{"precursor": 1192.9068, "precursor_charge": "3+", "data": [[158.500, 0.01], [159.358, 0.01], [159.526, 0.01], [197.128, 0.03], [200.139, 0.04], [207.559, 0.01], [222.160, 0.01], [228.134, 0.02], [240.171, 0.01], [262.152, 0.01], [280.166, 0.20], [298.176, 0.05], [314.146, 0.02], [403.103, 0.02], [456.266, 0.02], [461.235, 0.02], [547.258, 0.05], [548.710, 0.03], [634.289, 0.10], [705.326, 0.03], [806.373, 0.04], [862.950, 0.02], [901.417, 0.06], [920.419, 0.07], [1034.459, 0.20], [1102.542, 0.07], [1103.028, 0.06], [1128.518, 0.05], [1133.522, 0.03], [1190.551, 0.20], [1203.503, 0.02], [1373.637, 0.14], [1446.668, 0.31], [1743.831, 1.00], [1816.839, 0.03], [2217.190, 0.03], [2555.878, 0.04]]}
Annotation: 197.128 [PV internal], 200.139 [a2], 228.134 [b2], 262.152 [y2], 280.166 [PVT-H2O internal], 298.176 [PVT internal], 314.146 [GAQG internal], 461.235 [PVTY internal], 547.258 [y5], 634.289 [y6], 705.326 [y7], 806.373 [y8], 901.417 [b9], 920.419 [y9], 1034.459 [y10], 1102.542 [y22++], 1133.522 [y11], 1190.551 [y12], 1373.637 [b14], 1446.668 [y15], 1743.831 [y18], 1816.839 [b18-NH3]
Peptide call: NIPGFNNSGNISSAPVTYPSIGAQGVNNTASGNNSR
Estimated probability: 90%
Chemical formula: C149H234N48O55
Theoretical neutral mass: 3575.6989 Da
Share of listed intensity explained: 88%
Bond coverage: 14 of 35
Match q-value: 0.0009
Organism: Mus musculus
Neutral mass: 3575.699 Da
Order not fixed by the main ion series: N1-I2, P3-G9, N10-A14, P15-Y18, P19-I21, G22-Q24, G32-N34, S35-R36

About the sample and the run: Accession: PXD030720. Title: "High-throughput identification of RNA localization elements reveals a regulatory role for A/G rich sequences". organism=Mus musculus. The sample: material: RNA pull-down eluate from differentiated neuronal cell lysate; extract: desthiobiotinylated RNA affinity purification. Peptides were produced with trypsin as the protease. Instrument: Q Exactive HF. The peak lists were processed by MaxQuant, which moves fragments of known charge to their 1+ m/z.